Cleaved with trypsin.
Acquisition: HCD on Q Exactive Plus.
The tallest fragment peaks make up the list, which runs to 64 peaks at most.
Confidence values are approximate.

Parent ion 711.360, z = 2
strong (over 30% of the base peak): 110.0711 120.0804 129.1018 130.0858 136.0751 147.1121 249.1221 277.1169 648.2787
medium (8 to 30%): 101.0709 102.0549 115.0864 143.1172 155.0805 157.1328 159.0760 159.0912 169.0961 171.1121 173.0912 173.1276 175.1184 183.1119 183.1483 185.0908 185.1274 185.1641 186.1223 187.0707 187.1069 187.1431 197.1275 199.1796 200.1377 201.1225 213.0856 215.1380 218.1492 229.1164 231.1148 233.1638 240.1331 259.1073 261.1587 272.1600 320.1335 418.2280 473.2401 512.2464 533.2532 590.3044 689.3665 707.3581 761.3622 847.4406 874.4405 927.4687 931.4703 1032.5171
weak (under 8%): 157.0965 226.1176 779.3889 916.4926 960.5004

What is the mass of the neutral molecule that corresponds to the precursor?
Neutral mass = 2 × (m/z − 1.00728) = 1420.705 Da.

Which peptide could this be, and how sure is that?
EFITGLIDDAEAK (99%)

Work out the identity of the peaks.
147.1121 -> y1 +K, 218.1492 -> y2 +A, 418.2280 -> y4 +AE, 533.2532 -> y5 +D, 648.2787 -> y6 +D, 761.3622 -> y7 +I, 874.4405 -> y8 +L, 931.4703 -> y9 +G, 1032.5171 -> y10 +T, 277.1169 -> b2 +EF, 129.1018 -> y1-H2O, 130.0858 -> y1-NH3, 200.1377 -> y2-H2O, 201.1225 -> y2-NH3, 259.1073 -> b2-H2O, 473.2401 -> b4-H2O, 102.0549 -> a1, 249.1221 -> a2, 143.1172 -> GL-CO internal, 159.0760 -> TG internal, 171.1121 -> GL internal, 187.0707 -> DA internal, 187.1431 -> IT-CO internal, 197.1275 -> IT-H2O internal, 215.1380 -> IT internal, 229.1164 -> ID internal, 233.1638 -> FI-CO internal, 261.1587 -> FI internal, 272.1600 -> ITG internal, 120.0804 -> Imm-F

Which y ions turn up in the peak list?
y1, y2, y4, y5, y6, y7, y8, y9 and y10.

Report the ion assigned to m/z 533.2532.
That peak, m/z 533.2532, is y5: the last 5 residues (DAEAK), charge 1+.

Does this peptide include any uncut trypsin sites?
The peptide contains none.